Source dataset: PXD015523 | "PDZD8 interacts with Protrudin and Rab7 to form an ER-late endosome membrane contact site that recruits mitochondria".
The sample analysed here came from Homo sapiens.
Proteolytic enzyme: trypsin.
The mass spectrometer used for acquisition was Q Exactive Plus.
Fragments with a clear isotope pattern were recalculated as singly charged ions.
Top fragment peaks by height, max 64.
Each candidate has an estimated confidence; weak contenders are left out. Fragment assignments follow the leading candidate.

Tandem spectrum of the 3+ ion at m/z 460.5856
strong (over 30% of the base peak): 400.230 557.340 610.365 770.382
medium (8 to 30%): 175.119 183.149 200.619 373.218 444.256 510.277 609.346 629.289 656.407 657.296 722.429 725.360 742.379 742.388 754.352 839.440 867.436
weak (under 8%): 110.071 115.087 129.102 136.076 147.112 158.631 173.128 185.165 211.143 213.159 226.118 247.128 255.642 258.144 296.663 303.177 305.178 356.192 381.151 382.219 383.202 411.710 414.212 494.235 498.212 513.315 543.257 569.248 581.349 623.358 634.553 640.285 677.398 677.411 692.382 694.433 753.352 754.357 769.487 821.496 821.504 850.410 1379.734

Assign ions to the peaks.
y1+ 175.12; y2+ 303.18; y3+ 400.23; y3++ 200.62; y4+ 513.32; y5+ 610.37; b3+ 414.21; b4+ 543.26; b5+ 657.30; b6+ 770.38; b7+ 867.44; y3-H2O+ 382.22; y3-NH3+ 383.20; b6-NH3+ 753.35; b7-NH3+ 850.41; a6+ 742.39; a7+ 839.44; parent+ 1379.73; int. LP-CO 183.15; int. LP 211.14; int. PQ 226.12; int. HEN 381.15; int. LHEN 494.24; imm(H) 110.07; imm(Y) 136.08

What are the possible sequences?
YLHENLPIPQR
Conf.: near certain

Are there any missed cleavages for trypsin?
No, none.